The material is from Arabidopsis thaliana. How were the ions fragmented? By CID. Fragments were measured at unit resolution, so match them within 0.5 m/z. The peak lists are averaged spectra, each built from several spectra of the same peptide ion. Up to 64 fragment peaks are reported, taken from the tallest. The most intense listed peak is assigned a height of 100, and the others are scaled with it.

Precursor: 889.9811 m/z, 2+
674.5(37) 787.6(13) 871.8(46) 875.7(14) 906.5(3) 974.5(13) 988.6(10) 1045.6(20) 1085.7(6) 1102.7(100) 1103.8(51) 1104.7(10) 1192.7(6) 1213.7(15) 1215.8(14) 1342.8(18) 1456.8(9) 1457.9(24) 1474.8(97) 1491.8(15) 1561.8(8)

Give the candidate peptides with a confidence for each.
{"[iTRAQ8plex]-NEEGGNSISTVVLR": 0.99}

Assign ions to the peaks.
- y11+, 1102.7
- b12-NH3+, 1474.8
- y11+ 13C, 1103.8
- y6+, 674.5
- y10+, 1045.6
- y13-H2O+, 1342.8
- y12-H2O+, 1213.7
- b12+, 1491.8
- b7-H2O+, 974.5
- y7+, 787.6
- y9+, 988.6
- y11-NH3+, 1085.7
- b9+, 1192.7

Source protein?
T-complex protein 1 subunit theta (CCT8, Q94K05), residues 368 to 381.